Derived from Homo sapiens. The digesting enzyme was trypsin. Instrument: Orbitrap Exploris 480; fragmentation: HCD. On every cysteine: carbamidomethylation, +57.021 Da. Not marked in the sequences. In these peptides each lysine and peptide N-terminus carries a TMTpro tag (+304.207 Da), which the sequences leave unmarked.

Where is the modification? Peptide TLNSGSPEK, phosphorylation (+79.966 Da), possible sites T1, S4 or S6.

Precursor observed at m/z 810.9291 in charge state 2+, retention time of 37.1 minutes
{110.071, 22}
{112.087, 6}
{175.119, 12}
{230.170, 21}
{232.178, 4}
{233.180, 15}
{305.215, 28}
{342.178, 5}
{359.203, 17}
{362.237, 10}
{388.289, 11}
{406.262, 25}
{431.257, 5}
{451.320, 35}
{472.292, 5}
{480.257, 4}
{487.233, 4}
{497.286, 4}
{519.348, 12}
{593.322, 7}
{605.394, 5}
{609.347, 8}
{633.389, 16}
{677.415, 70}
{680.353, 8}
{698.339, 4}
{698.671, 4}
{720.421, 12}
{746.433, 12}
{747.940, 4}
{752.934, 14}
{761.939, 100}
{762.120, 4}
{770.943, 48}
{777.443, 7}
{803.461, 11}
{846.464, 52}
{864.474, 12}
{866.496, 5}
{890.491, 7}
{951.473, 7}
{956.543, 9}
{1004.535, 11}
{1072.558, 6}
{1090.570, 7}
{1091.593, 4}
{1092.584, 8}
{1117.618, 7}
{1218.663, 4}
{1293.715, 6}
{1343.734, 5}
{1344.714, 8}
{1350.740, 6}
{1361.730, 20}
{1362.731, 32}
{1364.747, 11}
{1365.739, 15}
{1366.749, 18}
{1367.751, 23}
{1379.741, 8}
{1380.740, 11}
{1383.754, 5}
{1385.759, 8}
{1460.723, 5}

Localization to S6 is in line with b4 at 720.421 and b5 at 777.443; localization to S4 is not. b1 at 406.262, b3 at 633.389 and b4 at 720.421 can be explained by S6 but not by T1. The modified site is S6, giving TLNSGS(+79.97)PEK.

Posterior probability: 99%
Annotated peaks: 451.32 = y1; 677.42 = y3; 406.26 = b1; 519.35 = b2; 633.39 = b3; 720.42 = b4; 777.44 = b5; 746.43 = y4-H3PO4; 803.46 = y5-H3PO4; 890.49 = y6-H3PO4; 1004.54 = y7-H3PO4; 1117.62 = y8-H3PO4; 846.46 = b6-H3PO4; 1072.56 = b8-H3PO4; 605.39 = a3; 761.94 = p-H3PO4++; 305.22 = cleaved tag